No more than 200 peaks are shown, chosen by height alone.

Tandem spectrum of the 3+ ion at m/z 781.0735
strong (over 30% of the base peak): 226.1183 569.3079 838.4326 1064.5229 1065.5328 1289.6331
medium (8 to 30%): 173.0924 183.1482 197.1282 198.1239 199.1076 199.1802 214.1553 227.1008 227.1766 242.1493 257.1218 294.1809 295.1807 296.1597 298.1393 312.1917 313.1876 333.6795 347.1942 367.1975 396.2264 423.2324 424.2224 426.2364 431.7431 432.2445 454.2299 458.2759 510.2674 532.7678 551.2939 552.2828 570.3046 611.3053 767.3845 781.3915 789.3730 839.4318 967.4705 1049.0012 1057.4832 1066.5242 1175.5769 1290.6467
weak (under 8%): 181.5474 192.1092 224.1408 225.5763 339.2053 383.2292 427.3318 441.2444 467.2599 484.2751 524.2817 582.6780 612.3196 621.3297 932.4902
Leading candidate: QLAAGQPLTATPQPEAGVTYAEK
ID confidence: almost certain, 99%
Lower-ranked matches: n/a
Chemical formula: C103H165N27O35; Theoretical neutral mass: 2340.1961 Da; Precursor mass error: +1.1 ppm; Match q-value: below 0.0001; From protein: Methionyl-tRNA formyltransferase (fmt, Q1LHE0); Protein positions: 209-231
Annotated peaks: 347.1942 y3, 611.3053 y5, 767.3845 y7, 838.4326 y8, 967.4705 y9, 1064.5229 y10, 532.7678 y10++, 1289.6331 y12, 242.1493 b2, 313.1876 b3, 441.2444 b5, 569.3079 b6, 1175.5769 y11-NH3, 224.1408 b2-H2O, 295.1807 b3-H2O, 296.1597 b3-NH3, 367.1975 b4-NH3, 423.2324 b5-H2O, 424.2224 b5-NH3, 551.2939 b6-H2O, 552.2828 b6-NH3, 214.1553 a2, 173.0924 TA internal, 198.1239 QP-CO internal, 199.1076 TP internal, 226.1183 QP internal, 227.1008 PE internal, 257.1218 AGQ internal, 294.1809 PLT-H2O internal, 298.1393 PEA internal, 312.1917 PLT internal, 339.2053 QPL internal, 383.2292 PLTA internal, 396.2264 GQPL internal, 454.2299 PEAGV internal, 484.2751 PLTAT internal, 839.4318 y8 M+1, 1065.5328 y10 M+1, 1290.6467 y12 M+1

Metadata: Species: Cupriavidus metallidurans CH34. Conditions of this sample: medium: Tris-buffered mineral salt medium with sodium gluconate. The protease here was trypsin. For these measurements the instrument was Orbitrap Exploris 480 and fragmentation was done by HCD.